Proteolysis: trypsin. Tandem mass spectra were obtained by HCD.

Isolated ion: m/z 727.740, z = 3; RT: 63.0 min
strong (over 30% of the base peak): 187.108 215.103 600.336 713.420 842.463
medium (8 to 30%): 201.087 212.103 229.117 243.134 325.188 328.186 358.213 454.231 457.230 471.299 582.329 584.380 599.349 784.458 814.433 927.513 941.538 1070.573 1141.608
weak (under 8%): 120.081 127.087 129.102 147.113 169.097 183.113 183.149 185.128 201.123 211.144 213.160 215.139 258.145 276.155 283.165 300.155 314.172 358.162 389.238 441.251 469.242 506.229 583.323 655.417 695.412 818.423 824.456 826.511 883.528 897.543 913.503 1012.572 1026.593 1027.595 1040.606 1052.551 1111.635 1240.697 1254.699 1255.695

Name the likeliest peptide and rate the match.
1) DVIEPLFLLAEVEIPNIQ(deam)K (0.99)

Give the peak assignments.
147.113: y1
276.155: y2
389.238: y3
600.336: y5
713.420: y6
842.463: y7
941.538: y8
1070.573: y9
1141.608: y10
1254.699: y11
215.103: b2
328.186: b3
457.230: b4
814.433: b7
927.513: b8
1040.606: b9
1111.635: b10
1240.697: b11
129.102: y1-H2O
258.145: y2-H2O
824.456: y7-H2O
1052.551: y9-H2O
187.108: a2
183.149: int(PL-CO)
185.128: int(LA)
201.087: int(AE)
201.123: int(EV-CO)
211.144: int(PL)
212.103: int(PN)
213.160: int(VI)
215.139: int(IE-CO)
229.117: int(EV)
243.134: int(IE)
300.155: int(AEV)
314.172: int(LAE)
325.188: int(IPN)
358.162: int(EVE)
358.213: int(PLF)
454.231: int(EIPN)
471.299: int(PLFL)
584.380: int(PLFLL)
655.417: int(PLFLLA)
120.081: imm. F
1255.695: y11 isotope

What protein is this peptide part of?
Rho GTPase-activating protein 44 (ARHGAP44, Q17R89), residues 119 to 137.

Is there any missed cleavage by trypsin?
No missed cleavages.

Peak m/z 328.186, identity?
The m/z 328.186 peak is b3, meaning the first 3 residues (DVI), charge 1+.

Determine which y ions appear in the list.
y1, y2, y3, y5, y6, y7, y8, y9, y10 and y11.